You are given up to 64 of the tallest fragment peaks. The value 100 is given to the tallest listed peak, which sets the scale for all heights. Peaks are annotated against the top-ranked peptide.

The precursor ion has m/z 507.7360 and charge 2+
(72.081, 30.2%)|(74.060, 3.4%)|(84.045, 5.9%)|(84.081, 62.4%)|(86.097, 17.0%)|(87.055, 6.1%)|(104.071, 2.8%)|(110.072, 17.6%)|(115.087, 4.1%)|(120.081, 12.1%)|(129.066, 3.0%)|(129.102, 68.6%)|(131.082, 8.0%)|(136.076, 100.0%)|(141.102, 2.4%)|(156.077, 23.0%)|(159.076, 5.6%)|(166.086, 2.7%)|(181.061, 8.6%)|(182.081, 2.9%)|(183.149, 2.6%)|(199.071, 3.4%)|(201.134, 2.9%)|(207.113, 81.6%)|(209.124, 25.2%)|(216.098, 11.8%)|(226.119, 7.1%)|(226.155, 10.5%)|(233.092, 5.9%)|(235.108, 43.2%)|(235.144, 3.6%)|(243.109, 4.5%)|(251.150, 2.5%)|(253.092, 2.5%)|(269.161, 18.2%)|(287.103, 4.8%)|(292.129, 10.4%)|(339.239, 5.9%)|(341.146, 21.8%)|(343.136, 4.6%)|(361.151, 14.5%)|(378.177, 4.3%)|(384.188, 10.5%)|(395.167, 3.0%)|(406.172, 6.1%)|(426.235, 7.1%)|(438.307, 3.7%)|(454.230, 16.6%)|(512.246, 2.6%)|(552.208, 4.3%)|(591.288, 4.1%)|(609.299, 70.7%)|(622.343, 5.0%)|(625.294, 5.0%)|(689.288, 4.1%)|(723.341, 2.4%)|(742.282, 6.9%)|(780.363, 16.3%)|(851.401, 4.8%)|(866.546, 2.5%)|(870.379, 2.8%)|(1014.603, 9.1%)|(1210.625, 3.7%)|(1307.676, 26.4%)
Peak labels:
Imm-Y: 136.076
a2: 207.113
y5: 609.299
b2: 235.108
y1: 156.077
internal PQD: 341.146
y2: 269.161
Imm-H: 110.072
Imm-L/I: 86.097
internal PQDI: 454.230
y7: 780.363
y3: 384.188
b3: 292.129
internal PQ: 226.119
Imm-N: 87.055
b4: 406.172
Imm-Q-NH3: 84.045
y8: 851.401
internal AGN: 243.109
a4: 378.177
y5-H2O: 591.288
internal AG: 129.066
y4: 512.246
y2-H2O: 251.150
y6: 723.341
Sequence: YAGNPQDIH
Estimated confidence: 99%
Modifications: none
Molecular formula: C44H63N13O15
Monoisotopic mass: 1013.4567 Da
Error: +0.8 ppm
Share of listed intensity explained: 56%
Cleavages seen: 8 of 8
Protein match: Polycomb protein SUZ12 (SUZ12, Q15022)
Position in protein: 499-507
Organism: Homo sapiens
Observed mass: 1013.457 Da
Stretches of unproven order: none

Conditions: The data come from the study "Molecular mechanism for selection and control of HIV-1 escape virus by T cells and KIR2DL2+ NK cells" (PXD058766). The study's record names Homo sapiens and Human immunodeficiency virus 1. The sample: strain: CD4.221-C*12:02; material: B lymphoblastoid cells; treatment: HIV-1 NL4-3 PolV472A infection; genotype: virus Pol V472A mutant; time: 3 days post infection; extract: HLA class I peptides (W6/32 immunoprecipitation); fraction: even fraction pool. Keep in mind that nobody digested this sample with a protease before measuring it. The instrument was Q Exactive HF.